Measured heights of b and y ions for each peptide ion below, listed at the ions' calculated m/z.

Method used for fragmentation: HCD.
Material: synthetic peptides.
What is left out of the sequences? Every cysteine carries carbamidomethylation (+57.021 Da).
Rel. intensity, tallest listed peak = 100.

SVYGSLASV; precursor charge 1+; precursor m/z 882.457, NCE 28
187.108	39	b2
205.118	42	y2
276.155	27	y3
350.171	31	b3
389.239	16	y4
407.193	65	b4
476.271	14	y5
494.225	85	b5
533.293	24	y6
607.309	51	b6
678.346	100	b7
696.356	89	y7
765.378	27	b8

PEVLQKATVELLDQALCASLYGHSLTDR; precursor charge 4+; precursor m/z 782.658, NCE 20
175.119	5	y1
227.103	18	b2
326.171	10	b3
364.688	2	y6^2
383.727	2	b7^2
393.199	1	y7^2
434.250	5	b8^2
439.255	7	b4
483.785	6	b9^2
531.272	3	y9^2
548.306	22	b10^2
564.611	6	y15^3
567.314	13	b5
574.788	4	y10^2
602.953	4	y16^3
604.848	59	b11^2
610.307	8	y11^2
640.648	8	y17^3
661.390	40	b12^2
678.342	11	y18^3
690.322	32	y12^2
695.409	4	b6
718.903	34	b13^2
721.356	7	y19^3
746.864	59	y13^2
766.446	4	b7
785.390	5	y7
788.062	2	y21^3
818.451	26	b15^2
846.412	31	y15^2
854.439	2	y23^3
867.493	4	b8
874.993	8	b16^2
897.125	3	y24^3
903.926	100	y16^2
934.820	10	y25^3
955.009	2	b17^2
960.468	45	y17^2
966.562	5	b9
967.843	20	y26^3
1010.857	2	y27^3
1017.010	13	y18^2
1061.537	4	y9
1081.531	13	y19^2
1095.604	6	b10
1131.065	3	y20^2
1181.589	3	y21^2
1208.688	6	b11
1321.773	2	b12

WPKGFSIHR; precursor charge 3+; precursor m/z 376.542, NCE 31
156.593	11	y2^2
175.119	56	y1
213.135	5	y3^2
256.651	6	y4^2
312.178	63	y2
330.185	4	y5^2
358.696	9	y6^2
422.743	21	y7^2
425.262	23	y3
471.269	13	y8^2
512.294	44	y4
659.362	16	y5
703.356	3	b6
716.384	100	y6
844.479	11	y7

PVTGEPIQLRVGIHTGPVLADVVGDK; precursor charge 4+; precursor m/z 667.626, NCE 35
147.113	52	y1
197.128	100	b2
262.140	20	y2
298.176	17	b3
319.161	34	y3
355.198	8	b4
418.230	26	y4
484.240	7	b5
506.787	13	y10^2
517.298	21	y5
585.822	5	y12^2
624.359	13	b12^2
632.325	19	y6
654.351	17	y13^2
680.901	5	b13^2
694.377	6	b7
703.362	27	y7
728.755	27	y21^3
790.776	7	y23^3
816.446	31	y8
822.436	11	b8
824.459	34	y24^3
828.465	16	b16^2
915.515	10	y9
1012.567	22	y10
1069.589	24	y11
1092.629	17	y21^2
1170.636	14	y12

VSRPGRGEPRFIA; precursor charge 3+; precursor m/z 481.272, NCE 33
187.108	10	b2
203.139	7	y2
327.196	29	b6^2
343.209	18	b3
355.706	5	b7^2
420.228	100	b8^2
468.754	3	b9^2
501.778	3	y9^2
546.805	2	b10^2
550.304	86	y10^2
603.361	79	y5
620.339	19	b11^2
628.355	8	y11^2
671.871	4	y12^2
732.404	4	y6
789.425	16	y7

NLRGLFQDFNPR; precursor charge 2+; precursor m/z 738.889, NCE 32
175.119	9	y1
228.134	8	b2
272.172	25	y2
384.235	16	b3
386.215	5	y3
441.257	2	b4
472.751	4	b8^2
533.283	100	y4
546.285	1	b9^2
554.341	4	b5
625.325	7	y10^2
648.310	7	y5
651.833	1	b11^2
681.867	3	y11^2
701.409	5	b6
776.369	9	y6
829.468	5	b7
923.437	16	y7
944.495	74	b8
1036.521	4	y8
1091.563	7	b9
1093.542	29	y9
1205.606	22	b10
1302.659	2	b11

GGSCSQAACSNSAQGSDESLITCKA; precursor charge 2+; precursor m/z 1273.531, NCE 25
218.150	17	y2
378.181	23	y3
479.228	100	y4
577.203	6	b6
592.312	37	y5
648.241	21	b7
705.396	7	y6
719.278	23	b8
792.428	19	y7
879.308	16	b9
921.471	17	y8
966.340	6	b10
1036.498	9	y9
1049.462	9	y20^2
1080.383	7	b11
1092.978	6	y21^2
1123.530	15	y10
1180.551	43	y11
1238.453	6	b13
1308.610	15	y12
1366.511	19	b14
1379.647	9	y13
1466.679	15	y14
1667.754	6	y16

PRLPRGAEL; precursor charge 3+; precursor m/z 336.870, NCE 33
132.102	75	y1
184.126	2	b3^2
254.161	46	b2
310.703	46	b5^2
339.214	79	b6^2
367.245	17	b3
374.732	100	b7^2
439.254	91	b8^2
464.298	3	b4
642.357	1	y6
677.421	4	b6
748.458	6	b7

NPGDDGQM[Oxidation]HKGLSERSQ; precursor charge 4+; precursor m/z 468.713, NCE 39
147.076	12	y1
212.103	7	b2
234.108	7	y2
269.124	4	b3
303.646	5	y5^2
384.151	3	b4
390.210	29	y3
452.746	15	y8^2
458.558	17	y12^3
494.881	2	b14^3
496.900	11	y13^3
519.252	41	y4
521.275	29	y9^2
594.793	13	y10^2
606.284	100	y5
687.333	26	y12^2
719.368	15	y6
744.847	7	y13^2
776.390	87	y7
904.485	26	y8
1041.544	5	y9